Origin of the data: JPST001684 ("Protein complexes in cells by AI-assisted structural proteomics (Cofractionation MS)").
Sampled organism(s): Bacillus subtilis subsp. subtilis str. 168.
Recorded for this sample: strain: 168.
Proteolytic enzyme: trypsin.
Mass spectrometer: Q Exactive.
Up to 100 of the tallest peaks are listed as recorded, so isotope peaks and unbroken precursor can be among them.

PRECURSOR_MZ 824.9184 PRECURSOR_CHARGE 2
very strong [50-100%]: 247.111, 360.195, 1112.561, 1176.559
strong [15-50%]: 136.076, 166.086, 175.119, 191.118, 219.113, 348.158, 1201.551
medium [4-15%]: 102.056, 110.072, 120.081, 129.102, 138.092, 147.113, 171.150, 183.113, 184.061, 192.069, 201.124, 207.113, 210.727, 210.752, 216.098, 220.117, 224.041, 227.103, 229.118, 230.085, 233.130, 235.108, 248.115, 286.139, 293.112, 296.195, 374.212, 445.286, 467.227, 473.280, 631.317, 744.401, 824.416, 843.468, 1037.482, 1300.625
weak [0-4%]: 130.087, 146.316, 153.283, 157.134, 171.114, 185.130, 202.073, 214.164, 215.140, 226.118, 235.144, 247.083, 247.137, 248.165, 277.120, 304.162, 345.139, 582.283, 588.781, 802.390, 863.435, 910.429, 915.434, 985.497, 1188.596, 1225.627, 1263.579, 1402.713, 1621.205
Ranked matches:
1) VM[Oxidation]IIPTDEEVM[Oxidation]IAR (confidence 90%)
Calculated mass: 1647.8212 Da; Precursor mass error: +0.6 ppm; Explained intensity: 47%; Cleavages seen: 5 of 13; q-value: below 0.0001; Species: Bacillus subtilis; Observed mass: 1647.822 Da; Residues the ladder does not order: V1-M2, P5-D7, E8-A13
Annotated peaks: y1 (175.119), y7 (863.435), y10 (1176.559), y10^2 (588.781), b2 (247.111), b3 (360.195), b4 (473.280), y10-CH4SO (1112.561), b2-CH4SO (183.113), b3-CH4SO (296.195), a4 (445.286), internal M[Oxidation]II (374.212), imm(E) (102.056), b2 M+1 (248.115)